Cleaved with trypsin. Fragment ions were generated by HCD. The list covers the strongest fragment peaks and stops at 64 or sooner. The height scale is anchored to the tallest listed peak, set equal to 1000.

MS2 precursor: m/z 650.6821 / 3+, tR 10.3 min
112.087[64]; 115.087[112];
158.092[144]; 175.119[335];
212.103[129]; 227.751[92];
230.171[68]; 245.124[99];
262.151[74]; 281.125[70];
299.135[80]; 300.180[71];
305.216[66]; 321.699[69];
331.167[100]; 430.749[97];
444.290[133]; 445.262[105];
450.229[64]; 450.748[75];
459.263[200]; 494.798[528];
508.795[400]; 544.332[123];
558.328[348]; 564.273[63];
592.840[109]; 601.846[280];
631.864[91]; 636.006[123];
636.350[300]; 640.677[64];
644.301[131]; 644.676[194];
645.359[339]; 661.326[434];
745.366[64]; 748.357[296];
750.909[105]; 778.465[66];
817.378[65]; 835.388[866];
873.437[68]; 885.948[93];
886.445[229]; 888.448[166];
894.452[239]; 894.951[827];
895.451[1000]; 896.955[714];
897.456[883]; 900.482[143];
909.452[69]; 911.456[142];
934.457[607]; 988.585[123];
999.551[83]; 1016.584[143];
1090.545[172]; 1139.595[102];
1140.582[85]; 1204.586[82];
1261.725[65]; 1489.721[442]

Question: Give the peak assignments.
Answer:
112.087	immonium R-NH3
158.092	y_1-NH3
175.119	y_1
212.103	int. PN
245.124	y_2-NH3
262.151	y_2
281.125	int. SPN-H2O
299.135	int. SPN
305.216	cleaved tag
321.699	b_3-NH3 2+
331.167	y_6 2+
430.749	b_5 2+
450.229	y_4
450.748	b_6-NH3 2+
459.263	b_6 2+
508.795	b_7 2+
558.328	b_8 2+
564.273	y_5
592.840	b_9-H2O 2+
601.846	b_9 2+
636.350	b_10-H2O 2+
644.301	y_6-NH3
644.676	p-H2O 3+
645.359	b_10 2+
661.326	y_6
745.366	y_15 2+
748.357	y_7
750.909	b_12 2+
817.378	y_8-H2O
835.388	y_8
900.482	b_6-NH3
934.457	y_9
988.585	a_7
999.551	b_7-NH3
1016.584	b_7
1090.545	y_11
1204.586	y_12
1489.721	y_15

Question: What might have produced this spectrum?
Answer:
1) [TMTpro]-RPTSNGVVSSPNSTSR (confidence 99%)

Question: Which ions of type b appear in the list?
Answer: b5, b6, b7, b8, b9, b10 and b12.